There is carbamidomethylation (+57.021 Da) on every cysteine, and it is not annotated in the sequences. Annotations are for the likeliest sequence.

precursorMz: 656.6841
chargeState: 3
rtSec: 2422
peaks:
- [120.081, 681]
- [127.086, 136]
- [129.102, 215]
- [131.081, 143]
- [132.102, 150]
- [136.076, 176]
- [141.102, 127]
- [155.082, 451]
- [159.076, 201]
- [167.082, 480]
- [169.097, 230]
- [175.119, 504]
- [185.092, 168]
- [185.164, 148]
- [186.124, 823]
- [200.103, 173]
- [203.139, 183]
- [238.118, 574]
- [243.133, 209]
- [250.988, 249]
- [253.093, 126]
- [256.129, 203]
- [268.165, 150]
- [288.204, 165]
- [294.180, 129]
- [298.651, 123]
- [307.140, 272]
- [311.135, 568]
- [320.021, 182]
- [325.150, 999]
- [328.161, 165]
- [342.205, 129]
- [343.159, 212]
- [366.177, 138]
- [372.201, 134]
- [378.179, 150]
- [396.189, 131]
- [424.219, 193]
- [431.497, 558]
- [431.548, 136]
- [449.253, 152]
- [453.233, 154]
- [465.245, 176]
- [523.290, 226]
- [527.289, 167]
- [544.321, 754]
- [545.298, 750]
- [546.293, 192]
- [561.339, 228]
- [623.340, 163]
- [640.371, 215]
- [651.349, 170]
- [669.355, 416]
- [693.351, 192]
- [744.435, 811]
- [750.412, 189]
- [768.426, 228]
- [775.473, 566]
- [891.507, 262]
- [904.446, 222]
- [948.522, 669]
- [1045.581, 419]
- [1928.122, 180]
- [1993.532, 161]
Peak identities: 175.119 (y_1+), 288.204 (y_2+), 544.321 (y_4+), 744.435 (y_6+), 891.507 (y_7+), 948.522 (y_8+), 1045.581 (y_9+), 523.290 (y_9++), 465.245 (b_4+), 693.351 (b_6+), 527.289 (y_4-NH3+), 640.371 (y_5-NH3+), 904.446 (b_8-H2O+), 185.164 (a_2+), 238.118 (internal TPG-H2O), 256.129 (internal TPG), 366.177 (internal DHI), 120.081 (immonium F)
Shortlist:
1) LVDHIDQTPGFSLQQLR at M+1 (0.90)
Molecular formula: C87H139N25O27
Intensity explained: 35%
Bonds covered: 9 of 16
Precursor neutral mass: 1967.030 Da (M+1 peak)
Order not fixed by the main ion series: L1-H4, I5-D6, Q7-T8, S12-L13

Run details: Sample origin: Homo sapiens. Protein cleavage by trypsin. Peptides were fragmented with HCD.